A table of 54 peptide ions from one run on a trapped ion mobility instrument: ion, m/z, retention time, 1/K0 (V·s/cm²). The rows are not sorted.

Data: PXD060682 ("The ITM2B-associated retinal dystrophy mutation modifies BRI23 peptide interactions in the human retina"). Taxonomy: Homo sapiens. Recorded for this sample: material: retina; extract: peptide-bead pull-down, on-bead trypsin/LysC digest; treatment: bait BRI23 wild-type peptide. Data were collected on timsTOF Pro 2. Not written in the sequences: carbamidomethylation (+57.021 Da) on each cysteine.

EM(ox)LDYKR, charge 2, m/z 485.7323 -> 1/K0 0.813, RT 7.8 min
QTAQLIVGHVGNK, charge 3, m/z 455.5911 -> 1/K0 0.779, RT 16.2 min
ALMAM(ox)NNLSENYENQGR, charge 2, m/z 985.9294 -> 1/K0 1.154, RT 27.2 min
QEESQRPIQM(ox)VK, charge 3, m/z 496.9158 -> 1/K0 0.806, RT 7.5 min
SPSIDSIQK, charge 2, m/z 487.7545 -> 1/K0 0.815, RT 13.0 min
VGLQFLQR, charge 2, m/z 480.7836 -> 1/K0 0.827, RT 30.0 min
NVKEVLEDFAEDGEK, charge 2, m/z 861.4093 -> 1/K0 1.065, RT 32.7 min
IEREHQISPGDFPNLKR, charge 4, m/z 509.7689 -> 1/K0 0.819, RT 19.3 min
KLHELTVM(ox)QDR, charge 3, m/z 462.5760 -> 1/K0 0.791, RT 13.6 min
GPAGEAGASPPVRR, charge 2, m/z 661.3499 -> 1/K0 0.964, RT 7.9 min
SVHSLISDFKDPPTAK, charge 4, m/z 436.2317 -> 1/K0 0.800, RT 24.2 min
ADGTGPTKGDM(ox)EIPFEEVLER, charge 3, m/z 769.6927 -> 1/K0 0.914, RT 37.8 min
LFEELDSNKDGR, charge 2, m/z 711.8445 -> 1/K0 1.008, RT 17.7 min
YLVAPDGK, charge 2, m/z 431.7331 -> 1/K0 0.768, RT 13.1 min
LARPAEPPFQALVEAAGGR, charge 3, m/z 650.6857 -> 1/K0 0.872, RT 37.4 min
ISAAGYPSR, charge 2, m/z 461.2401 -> 1/K0 0.797, RT 10.4 min
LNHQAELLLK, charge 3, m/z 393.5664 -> 1/K0 0.754, RT 25.5 min
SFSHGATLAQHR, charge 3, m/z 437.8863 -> 1/K0 0.763, RT 7.8 min
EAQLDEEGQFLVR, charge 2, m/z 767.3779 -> 1/K0 1.041, RT 28.6 min
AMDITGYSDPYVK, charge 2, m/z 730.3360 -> 1/K0 1.007, RT 26.8 min
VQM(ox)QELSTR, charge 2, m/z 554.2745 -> 1/K0 0.885, RT 14.0 min
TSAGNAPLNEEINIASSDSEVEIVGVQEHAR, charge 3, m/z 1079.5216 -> 1/K0 1.216, RT 35.0 min
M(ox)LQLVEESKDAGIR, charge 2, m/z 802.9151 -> 1/K0 1.143, RT 21.1 min
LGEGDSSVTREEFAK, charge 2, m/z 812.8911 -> 1/K0 1.090, RT 14.6 min
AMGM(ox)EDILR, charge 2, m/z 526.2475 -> 1/K0 0.849, RT 29.8 min
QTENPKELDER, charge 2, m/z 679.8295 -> 1/K0 0.955, RT 7.8 min
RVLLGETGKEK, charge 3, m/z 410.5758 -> 1/K0 0.755, RT 7.6 min
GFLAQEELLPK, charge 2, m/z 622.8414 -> 1/K0 0.945, RT 32.7 min
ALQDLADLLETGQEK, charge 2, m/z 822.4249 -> 1/K0 1.083, RT 39.8 min
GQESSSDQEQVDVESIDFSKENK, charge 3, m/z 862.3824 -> 1/K0 1.066, RT 22.8 min
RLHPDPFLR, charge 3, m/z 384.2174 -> 1/K0 0.778, RT 16.3 min
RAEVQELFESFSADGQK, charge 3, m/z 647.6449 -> 1/K0 0.915, RT 34.8 min
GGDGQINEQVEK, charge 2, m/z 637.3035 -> 1/K0 0.912, RT 8.7 min
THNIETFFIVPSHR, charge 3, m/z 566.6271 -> 1/K0 0.869, RT 30.6 min
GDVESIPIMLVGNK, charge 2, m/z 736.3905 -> 1/K0 0.990, RT 37.0 min
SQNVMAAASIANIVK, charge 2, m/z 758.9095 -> 1/K0 1.123, RT 34.3 min
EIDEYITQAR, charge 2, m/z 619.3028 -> 1/K0 0.923, RT 20.3 min
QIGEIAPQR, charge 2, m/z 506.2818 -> 1/K0 0.831, RT 12.8 min
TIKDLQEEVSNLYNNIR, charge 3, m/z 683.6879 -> 1/K0 0.940, RT 40.0 min
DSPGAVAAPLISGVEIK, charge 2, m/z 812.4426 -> 1/K0 1.070, RT 35.9 min
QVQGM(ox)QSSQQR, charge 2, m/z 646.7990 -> 1/K0 0.909, RT 6.1 min
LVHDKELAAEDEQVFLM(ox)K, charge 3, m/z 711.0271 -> 1/K0 0.994, RT 28.2 min
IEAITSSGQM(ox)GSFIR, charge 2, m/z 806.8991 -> 1/K0 1.067, RT 30.9 min
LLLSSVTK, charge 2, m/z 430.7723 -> 1/K0 0.788, RT 21.3 min
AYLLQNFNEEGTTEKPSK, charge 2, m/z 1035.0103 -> 1/K0 1.206, RT 25.3 min
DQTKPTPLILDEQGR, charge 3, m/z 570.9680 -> 1/K0 0.888, RT 22.6 min
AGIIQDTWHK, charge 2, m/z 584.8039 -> 1/K0 0.909, RT 18.1 min
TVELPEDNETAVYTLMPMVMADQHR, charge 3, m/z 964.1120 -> 1/K0 1.179, RT 41.8 min
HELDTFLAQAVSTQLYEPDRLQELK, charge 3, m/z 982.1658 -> 1/K0 1.183, RT 40.5 min
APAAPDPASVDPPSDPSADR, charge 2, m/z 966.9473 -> 1/K0 1.143, RT 18.0 min
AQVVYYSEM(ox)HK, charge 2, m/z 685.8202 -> 1/K0 1.002, RT 15.1 min
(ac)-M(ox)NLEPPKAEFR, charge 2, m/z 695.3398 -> 1/K0 0.988, RT 29.1 min
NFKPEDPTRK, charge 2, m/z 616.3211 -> 1/K0 0.897, RT 7.6 min
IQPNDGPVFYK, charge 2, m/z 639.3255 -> 1/K0 0.929, RT 21.2 min